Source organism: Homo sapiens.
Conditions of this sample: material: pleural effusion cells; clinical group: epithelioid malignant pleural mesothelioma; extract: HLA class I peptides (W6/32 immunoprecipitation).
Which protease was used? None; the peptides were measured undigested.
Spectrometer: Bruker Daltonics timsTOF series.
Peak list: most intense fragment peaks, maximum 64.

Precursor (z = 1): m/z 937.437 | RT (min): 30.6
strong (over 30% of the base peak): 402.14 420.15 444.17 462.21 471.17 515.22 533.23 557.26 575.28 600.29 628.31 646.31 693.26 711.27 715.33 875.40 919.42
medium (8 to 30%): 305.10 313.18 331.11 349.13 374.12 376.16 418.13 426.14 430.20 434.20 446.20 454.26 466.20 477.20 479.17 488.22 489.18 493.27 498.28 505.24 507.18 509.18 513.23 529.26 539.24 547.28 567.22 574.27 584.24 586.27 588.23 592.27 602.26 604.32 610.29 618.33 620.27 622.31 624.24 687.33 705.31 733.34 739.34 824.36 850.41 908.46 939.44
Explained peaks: 567.22 = y5 | 624.24 = y6 | 711.27 = y7 | 824.36 = y8 | 575.28 = b6 | 646.31 = b7 | 733.34 = b8 | 693.26 = y7-H2O | 454.26 = b5-H2O | 557.26 = b6-H2O | 628.31 = b7-H2O | 715.33 = b8-H2O | 618.33 = a7 | 919.42 = parent-H2O
What it could be:
- IISGTCASW (0.99)
Modifications: none
Calculated mass: 936.4375 Da
From protein: Thioredoxin-interacting protein (TXNIP, Q9H3M7)
Position in protein: 242-250
Taxon: Homo sapiens
Neutral mass: 936.430 Da